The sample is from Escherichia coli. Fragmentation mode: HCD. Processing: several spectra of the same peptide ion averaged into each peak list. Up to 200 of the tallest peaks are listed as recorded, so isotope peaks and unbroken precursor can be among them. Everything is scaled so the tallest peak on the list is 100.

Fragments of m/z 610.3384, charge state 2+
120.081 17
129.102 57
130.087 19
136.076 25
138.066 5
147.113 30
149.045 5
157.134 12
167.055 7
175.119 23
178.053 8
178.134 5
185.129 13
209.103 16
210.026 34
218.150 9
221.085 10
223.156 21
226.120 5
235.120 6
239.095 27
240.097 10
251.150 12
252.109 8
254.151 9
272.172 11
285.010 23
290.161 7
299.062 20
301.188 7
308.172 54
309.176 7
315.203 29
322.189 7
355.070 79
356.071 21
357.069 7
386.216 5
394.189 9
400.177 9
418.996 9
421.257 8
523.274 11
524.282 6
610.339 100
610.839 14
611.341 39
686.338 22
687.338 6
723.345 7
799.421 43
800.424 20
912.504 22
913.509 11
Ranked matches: {"VAHILYHNPR": 0.99}
Theoretical neutral mass: 1218.6622 Da; Backbone bonds with an ion: 7 of 9; Protein match: HTH-type transcriptional repressor CsqR (csqR, P32144); Species: Escherichia coli
Ion assignments: 610.34 = precursor 2+, 308.17 = b3, 799.42 = y6, 136.08 = Imm-Y, 175.12 = y1, 912.50 = y7, 686.34 = y5, 800.42 = y6 isotope, 610.84 = precursor 2+ isotope, 913.51 = y7 isotope, 272.17 = y2, 523.27 = y4, 421.26 = b4, 309.18 = b3 isotope, 322.19 = internal AHI, 290.16 = b3-H2O, 687.34 = y5 isotope, 524.28 = y4 isotope, 386.22 = y3